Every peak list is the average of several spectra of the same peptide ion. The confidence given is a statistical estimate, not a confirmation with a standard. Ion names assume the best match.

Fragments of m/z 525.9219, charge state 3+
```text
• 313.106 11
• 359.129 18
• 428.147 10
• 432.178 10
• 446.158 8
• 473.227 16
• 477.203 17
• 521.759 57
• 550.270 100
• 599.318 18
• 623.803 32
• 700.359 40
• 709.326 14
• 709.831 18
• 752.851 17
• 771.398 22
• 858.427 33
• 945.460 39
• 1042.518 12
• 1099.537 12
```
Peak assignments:
- y5, 599.318
- y6, 700.359
- y7, 771.398
- y8, 858.427
- y9, 945.460
- y9(2+), 473.227
- y10, 1042.518
- y10(2+), 521.759
- y11, 1099.537
- y11(2+), 550.270
- y12(2+), 623.803
- y14(2+), 709.326
- y15(2+), 752.851
- b5, 477.203
- b4-NH3, 313.106
- y14(2+)+i, 709.831
Proposed peptides:
1. ASGNFGPSSATSHLSR (0.99)
Elemental formula: C65H102N22O24 | Explained intensity: 91%

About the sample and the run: The sample comes from Zea mays. Precursors were fragmented using CID.